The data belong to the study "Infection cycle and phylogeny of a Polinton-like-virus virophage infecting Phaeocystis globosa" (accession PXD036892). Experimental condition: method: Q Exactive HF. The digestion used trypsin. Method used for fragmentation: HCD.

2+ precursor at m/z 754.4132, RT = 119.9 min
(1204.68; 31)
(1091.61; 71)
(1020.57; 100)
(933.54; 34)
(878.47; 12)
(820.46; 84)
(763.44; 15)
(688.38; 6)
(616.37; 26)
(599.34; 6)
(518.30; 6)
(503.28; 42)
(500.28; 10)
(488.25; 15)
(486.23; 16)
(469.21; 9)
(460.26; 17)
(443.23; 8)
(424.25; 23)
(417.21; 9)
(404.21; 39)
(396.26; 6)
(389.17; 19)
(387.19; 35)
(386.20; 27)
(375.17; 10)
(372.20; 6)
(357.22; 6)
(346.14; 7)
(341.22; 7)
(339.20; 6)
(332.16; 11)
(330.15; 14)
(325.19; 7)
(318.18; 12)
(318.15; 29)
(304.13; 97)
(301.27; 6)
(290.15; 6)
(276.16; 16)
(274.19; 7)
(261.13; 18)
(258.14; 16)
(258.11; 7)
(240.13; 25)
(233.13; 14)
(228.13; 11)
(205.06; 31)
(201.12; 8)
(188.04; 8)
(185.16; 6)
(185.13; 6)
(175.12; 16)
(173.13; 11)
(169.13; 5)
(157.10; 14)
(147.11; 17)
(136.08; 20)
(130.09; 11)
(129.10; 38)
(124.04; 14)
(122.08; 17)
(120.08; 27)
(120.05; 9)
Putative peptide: VGM(+15.99)LASLGFLVQEK
Conf.: 0.99
Modified residues: oxidation on M3 | Elemental formula: C68H114N16O20S | Monoisotopic mass: 1506.8116 Da | Mass error: +0.2 ppm | Intensity explained: 79% | Bonds covered: 12 of 13 | Protein match: Chlorophyll a-b binding protein, chloroplastic (PANT1444_LOCUS19703, A0A7S0I2G8) | Protein positions: 20-33 | Neutral mass: 1506.812 Da | Stretches of unproven order: V1-G2
Assigned peaks: immonium F (120.08) | a2 (129.10) | y1-NH3 (130.09) | y1 (147.11) | b2 (157.10) | internal SL-CO (173.13) | internal LA (185.13) | internal SL (201.12) | internal GM(+15.99) (205.06) | internal VQ (228.13) | internal M(+15.99)L-CO (233.13) | b3-CH4SO (240.13) | y2-H2O (258.14) | internal M(+15.99)L (261.13) | y2 (276.16) | b3 (304.13) | internal GM(+15.99)L (318.15) | internal LGF (318.18) | internal M(+15.99)LA (332.16) | internal LVQ (341.22) | y3-H2O (386.20) | y3-NH3 (387.19) | y3 (404.21) | b4 (417.21) | b5-CH4SO (424.25) | a5 (460.26) | b5 (488.25) | y4 (503.28) | y5-NH3 (599.34) | y5 (616.37) | y6 (763.44) | y7 (820.46) | y8 (933.54) | y9 (1020.57) | y10 (1091.61) | y11 (1204.68)